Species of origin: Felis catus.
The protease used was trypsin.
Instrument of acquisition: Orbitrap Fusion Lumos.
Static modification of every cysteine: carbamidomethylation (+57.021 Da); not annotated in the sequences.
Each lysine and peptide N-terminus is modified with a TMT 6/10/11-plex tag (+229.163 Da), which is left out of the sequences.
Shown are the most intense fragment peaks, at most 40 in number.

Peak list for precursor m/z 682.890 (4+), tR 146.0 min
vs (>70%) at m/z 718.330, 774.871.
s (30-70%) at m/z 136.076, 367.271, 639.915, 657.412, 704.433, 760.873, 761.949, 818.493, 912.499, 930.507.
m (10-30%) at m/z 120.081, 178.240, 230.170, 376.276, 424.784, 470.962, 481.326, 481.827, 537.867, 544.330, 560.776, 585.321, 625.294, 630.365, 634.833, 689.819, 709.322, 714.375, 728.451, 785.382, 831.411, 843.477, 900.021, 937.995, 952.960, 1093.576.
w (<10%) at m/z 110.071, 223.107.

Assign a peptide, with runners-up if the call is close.
LGGSLADSYLDEGFLLDKK
Match confidence: 99%
Next best: none found

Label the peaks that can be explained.
120.081: F immonium, 136.076: Y immonium, 230.170: cleaved tag, 367.271: y2^2, 376.276: y1, 424.784: y3^2, 481.326: y4^2, 481.827: y4^2+i, 537.867: y5^2, 544.330: b4, 639.915: y7^2, 657.412: b5, 704.433: y8^2, 728.451: b6, 761.949: y9^2, 818.493: y10^2, 843.477: b7, 900.021: y11^2, 912.499: b8-H2O, 930.507: b8, 1093.576: b9

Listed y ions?
y1, y2, y3, y4, y5, y7, y8, y9, y10 and y11.

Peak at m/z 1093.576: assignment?
The peak at m/z 1093.576 comes from b9, that is, the first 9 residues (LGGSLADSY), charge 1+.

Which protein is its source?
T-complex protein 1 subunit beta (CCT2, A0ABI7WXP9), residues 205 to 223.